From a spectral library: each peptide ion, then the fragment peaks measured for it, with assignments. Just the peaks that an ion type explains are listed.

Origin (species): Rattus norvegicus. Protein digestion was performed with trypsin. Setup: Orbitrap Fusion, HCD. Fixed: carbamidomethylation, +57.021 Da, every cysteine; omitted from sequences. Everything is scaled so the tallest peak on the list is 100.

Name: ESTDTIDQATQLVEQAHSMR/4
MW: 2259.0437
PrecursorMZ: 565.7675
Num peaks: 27
175.12 18 y1
189.09 25 a2
199.07 22 b2-H2O
217.08 34 b2
230.11 45 int. TQ
244.09 34 int. DQ
300.12 23 b3-H2O
393.19 30 y3
479.23 64 y8++
516.19 58 b5-H2O
530.25 35 y4
534.21 27 b5
535.77 54 y9++
590.80 24 y10-H2O++
591.29 54 y10-NH3++
599.80 31 y10++
601.29 28 y5
629.28 22 b6-H2O
650.33 59 y11++
685.85 33 y12++
729.35 40 y6
740.88 18 y13-H2O++
798.38 30 y14-H2O++
858.39 100 y7
905.45 26 y16-H2O++
957.46 70 y8
1070.53 45 y9
ID confidence: 99%